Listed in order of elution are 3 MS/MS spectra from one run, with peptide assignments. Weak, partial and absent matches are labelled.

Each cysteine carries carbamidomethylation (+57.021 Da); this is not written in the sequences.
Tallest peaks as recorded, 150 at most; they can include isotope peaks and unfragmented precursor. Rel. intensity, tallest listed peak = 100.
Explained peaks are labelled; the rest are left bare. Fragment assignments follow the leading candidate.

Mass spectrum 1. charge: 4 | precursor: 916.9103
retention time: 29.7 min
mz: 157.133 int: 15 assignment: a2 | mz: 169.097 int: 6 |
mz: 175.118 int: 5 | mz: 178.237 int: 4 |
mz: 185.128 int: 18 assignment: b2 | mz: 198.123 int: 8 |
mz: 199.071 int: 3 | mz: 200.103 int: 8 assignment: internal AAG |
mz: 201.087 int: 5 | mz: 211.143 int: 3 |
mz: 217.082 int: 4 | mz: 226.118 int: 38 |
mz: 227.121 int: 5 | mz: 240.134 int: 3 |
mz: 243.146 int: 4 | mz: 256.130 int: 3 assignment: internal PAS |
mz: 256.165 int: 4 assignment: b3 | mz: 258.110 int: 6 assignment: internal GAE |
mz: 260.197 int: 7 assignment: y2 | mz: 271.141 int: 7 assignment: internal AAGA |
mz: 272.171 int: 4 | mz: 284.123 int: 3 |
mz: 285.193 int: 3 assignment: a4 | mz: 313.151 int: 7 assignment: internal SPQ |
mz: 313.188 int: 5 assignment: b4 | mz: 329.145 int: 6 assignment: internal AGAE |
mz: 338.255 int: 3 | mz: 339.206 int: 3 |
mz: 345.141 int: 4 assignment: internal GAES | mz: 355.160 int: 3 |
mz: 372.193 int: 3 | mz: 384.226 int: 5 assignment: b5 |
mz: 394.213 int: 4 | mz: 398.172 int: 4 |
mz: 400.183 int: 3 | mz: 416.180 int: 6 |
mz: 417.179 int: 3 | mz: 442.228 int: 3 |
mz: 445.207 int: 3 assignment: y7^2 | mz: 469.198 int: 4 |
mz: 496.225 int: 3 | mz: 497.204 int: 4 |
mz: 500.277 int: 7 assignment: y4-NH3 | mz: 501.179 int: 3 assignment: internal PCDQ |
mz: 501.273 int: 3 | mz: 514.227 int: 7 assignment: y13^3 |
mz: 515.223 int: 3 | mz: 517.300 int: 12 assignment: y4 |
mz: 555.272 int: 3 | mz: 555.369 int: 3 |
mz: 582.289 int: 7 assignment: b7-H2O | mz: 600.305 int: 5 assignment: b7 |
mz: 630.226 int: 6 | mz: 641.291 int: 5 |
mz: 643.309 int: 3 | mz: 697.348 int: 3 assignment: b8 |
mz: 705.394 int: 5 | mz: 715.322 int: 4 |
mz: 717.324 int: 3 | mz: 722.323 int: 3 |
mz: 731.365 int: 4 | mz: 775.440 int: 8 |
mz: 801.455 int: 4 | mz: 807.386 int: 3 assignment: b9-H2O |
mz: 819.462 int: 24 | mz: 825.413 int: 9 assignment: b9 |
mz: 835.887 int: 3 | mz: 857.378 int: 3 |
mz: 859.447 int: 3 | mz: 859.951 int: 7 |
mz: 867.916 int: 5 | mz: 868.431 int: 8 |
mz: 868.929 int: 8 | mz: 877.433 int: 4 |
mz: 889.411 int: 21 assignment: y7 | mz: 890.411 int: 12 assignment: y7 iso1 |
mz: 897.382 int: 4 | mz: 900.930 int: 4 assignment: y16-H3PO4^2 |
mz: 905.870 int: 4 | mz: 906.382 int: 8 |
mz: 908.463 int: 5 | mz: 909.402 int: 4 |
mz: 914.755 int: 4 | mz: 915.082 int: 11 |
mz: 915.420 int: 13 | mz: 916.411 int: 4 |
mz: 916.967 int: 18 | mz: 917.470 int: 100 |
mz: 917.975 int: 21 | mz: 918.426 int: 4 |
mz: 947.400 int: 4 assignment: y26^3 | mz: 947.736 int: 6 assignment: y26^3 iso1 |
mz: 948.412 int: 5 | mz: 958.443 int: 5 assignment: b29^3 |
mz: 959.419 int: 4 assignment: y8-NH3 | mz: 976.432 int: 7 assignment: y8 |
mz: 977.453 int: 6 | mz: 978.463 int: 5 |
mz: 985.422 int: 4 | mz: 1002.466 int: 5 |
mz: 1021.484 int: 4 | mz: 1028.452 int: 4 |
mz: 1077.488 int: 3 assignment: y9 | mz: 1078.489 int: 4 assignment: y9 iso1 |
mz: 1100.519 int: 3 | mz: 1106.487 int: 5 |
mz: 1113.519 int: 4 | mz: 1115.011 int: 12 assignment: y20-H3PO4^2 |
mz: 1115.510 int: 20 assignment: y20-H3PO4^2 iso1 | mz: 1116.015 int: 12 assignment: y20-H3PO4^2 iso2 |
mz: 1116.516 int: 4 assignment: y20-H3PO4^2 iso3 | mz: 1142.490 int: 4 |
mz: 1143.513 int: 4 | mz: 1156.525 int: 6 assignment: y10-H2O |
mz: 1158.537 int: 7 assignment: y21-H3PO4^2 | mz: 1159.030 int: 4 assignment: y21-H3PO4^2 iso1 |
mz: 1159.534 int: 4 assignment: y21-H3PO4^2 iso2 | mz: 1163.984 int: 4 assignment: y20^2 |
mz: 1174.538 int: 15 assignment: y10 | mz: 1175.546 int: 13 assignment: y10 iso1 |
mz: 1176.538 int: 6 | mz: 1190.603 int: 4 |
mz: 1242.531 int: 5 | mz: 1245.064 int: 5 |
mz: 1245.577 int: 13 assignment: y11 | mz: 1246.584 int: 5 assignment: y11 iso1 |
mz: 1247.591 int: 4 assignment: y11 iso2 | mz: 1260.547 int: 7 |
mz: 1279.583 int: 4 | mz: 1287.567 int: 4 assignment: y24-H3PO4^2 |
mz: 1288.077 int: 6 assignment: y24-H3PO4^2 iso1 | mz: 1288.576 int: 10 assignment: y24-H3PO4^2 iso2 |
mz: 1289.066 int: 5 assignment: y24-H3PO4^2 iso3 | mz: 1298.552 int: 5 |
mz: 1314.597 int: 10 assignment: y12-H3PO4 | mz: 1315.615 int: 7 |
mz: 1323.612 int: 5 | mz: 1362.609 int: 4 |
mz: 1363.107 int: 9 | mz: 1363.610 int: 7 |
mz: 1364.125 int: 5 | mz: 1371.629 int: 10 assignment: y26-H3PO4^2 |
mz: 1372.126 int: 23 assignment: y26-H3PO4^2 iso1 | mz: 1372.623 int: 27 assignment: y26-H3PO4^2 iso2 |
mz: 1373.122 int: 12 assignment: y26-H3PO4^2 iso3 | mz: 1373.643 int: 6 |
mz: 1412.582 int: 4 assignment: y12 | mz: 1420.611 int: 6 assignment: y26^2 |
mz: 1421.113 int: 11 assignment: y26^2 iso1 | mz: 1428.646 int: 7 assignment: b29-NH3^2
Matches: {"LAAGAESPQPASGNSPSEDDRSKS[Phospho]APTSPCDQELK": "high, 95%"}
Modified residues: phosphorylation on S24 | Bond coverage: 18 of 34 | Source protein: Protein kinase C epsilon type (Prkce, P16054)

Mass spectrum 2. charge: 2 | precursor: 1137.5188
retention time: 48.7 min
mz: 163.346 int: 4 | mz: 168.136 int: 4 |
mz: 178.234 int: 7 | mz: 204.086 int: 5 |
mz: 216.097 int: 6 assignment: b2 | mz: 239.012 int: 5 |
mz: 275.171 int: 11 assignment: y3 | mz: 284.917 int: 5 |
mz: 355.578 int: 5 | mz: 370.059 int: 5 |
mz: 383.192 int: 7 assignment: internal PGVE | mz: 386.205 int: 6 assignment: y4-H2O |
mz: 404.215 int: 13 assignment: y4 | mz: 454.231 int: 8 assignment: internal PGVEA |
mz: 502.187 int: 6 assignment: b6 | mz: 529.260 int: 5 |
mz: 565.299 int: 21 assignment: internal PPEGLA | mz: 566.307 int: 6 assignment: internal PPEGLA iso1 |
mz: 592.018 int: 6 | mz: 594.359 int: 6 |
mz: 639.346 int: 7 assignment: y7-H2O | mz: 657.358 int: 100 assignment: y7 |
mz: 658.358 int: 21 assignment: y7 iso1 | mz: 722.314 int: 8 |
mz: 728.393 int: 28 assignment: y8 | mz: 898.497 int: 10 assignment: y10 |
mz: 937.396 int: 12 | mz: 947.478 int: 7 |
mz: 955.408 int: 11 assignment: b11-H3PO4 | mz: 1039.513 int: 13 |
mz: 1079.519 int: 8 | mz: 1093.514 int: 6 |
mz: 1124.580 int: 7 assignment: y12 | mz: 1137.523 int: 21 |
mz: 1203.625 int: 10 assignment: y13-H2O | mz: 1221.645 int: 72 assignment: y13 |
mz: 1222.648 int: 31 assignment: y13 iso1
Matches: {"SQGGGDSVS[Phospho]PTPPEGLAPGVEAGK": "moderate, 65%", "SQGGGDSVSPT[Phospho]PPEGLAPGVEAGK": "very low, 15%", "SQGGGDS[Phospho]VSPTPPEGLAPGVEAGK": "very low, 10%"}
Same sequence; the site is what is uncertain.
Source protein: Active breakpoint cluster region-related protein (Abr, Q5SSL4)

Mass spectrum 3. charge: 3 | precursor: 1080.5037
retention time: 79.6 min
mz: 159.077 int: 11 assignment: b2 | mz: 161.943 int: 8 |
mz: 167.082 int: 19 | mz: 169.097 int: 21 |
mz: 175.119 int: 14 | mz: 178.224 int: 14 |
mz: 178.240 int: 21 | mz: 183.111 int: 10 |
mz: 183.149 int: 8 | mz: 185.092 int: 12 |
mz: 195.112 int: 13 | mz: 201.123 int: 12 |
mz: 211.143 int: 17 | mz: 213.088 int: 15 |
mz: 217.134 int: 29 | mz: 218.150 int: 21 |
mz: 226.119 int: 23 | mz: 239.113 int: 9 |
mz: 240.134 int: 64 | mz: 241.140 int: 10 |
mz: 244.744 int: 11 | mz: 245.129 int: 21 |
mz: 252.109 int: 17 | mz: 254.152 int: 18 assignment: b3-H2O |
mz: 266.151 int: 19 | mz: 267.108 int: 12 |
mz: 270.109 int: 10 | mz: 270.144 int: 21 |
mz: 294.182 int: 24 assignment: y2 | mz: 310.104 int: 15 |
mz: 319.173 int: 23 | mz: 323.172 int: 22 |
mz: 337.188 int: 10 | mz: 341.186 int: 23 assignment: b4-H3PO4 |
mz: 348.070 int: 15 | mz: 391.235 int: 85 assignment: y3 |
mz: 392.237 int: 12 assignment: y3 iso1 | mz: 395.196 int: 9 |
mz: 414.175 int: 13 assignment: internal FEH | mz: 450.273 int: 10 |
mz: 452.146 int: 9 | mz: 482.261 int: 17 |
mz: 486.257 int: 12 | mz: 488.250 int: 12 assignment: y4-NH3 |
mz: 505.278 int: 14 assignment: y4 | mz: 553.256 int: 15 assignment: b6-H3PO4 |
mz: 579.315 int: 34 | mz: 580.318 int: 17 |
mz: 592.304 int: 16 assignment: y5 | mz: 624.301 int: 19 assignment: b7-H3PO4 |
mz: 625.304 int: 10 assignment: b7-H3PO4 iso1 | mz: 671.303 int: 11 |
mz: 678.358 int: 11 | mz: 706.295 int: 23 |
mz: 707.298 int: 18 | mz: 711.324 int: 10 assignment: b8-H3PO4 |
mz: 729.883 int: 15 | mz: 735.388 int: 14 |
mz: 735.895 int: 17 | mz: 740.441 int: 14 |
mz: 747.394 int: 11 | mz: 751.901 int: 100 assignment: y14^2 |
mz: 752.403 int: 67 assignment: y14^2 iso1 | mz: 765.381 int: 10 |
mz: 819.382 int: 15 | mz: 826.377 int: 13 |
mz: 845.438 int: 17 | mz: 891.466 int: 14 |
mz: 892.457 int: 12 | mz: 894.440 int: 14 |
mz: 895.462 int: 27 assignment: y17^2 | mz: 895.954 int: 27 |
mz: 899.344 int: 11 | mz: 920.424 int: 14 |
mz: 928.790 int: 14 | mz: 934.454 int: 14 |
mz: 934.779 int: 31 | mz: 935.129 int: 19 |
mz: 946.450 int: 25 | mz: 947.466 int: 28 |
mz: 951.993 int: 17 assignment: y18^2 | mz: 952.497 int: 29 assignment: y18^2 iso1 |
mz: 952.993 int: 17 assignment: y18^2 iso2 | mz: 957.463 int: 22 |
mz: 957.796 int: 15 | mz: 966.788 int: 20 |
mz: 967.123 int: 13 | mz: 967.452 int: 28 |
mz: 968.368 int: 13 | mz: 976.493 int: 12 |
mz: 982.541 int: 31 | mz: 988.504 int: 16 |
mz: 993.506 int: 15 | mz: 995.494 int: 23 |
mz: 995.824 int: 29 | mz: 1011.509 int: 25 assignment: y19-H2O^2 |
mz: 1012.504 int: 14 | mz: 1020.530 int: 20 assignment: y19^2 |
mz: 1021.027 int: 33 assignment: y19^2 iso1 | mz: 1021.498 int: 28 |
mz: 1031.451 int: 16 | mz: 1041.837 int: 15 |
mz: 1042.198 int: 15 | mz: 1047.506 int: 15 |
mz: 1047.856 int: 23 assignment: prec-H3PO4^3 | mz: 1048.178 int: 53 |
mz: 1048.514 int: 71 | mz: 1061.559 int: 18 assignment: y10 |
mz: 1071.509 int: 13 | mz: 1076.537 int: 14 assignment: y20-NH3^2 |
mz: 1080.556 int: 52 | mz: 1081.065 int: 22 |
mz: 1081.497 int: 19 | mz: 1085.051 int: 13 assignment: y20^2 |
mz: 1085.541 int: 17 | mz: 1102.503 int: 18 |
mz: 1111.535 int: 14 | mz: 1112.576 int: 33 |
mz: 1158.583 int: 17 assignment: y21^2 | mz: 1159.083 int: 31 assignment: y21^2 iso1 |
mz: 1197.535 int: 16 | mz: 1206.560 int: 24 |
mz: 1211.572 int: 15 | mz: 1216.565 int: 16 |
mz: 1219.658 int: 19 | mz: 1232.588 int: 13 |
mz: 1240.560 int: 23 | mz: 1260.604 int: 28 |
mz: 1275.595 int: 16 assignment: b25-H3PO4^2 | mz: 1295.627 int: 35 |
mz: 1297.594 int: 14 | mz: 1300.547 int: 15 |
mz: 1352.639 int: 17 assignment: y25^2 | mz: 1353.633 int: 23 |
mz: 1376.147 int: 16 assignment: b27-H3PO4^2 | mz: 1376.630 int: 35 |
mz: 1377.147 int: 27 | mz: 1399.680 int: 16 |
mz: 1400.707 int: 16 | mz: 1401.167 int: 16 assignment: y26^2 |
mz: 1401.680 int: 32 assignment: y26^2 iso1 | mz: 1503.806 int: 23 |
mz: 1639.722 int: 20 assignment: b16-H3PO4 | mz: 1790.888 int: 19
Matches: {"ASLS[Phospho]PDASDFEHITADTPSRPLSATSNPFK": "moderate, 70%", "AS[Phospho]LSPDASDFEHITADTPSRPLSATSNPFK": "very low, 25%"}
Same sequence; the site is what is uncertain.
Source protein: Cytospin-B (Specc1, Q5SXY1)

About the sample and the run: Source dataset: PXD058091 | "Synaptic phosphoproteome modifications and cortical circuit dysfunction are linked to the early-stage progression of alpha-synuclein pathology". The specimen is from Mus musculus. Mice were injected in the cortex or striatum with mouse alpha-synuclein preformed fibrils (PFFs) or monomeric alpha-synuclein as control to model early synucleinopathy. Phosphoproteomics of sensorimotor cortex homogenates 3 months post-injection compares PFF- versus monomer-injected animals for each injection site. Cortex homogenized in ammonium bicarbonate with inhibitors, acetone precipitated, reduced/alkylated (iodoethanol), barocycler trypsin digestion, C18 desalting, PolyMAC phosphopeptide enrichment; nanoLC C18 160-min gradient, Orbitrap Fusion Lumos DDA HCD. Conditions of this sample: strain: C57; material: sensorimotor cortex homogenate; treatment: monomeric alpha-synuclein (control); time: 3 months post-injection; extract: phosphopeptide enrichment (PolyMAC). The enzyme used for digestion was trypsin. Fragment spectra were generated by HCD and measured on Orbitrap Fusion Lumos.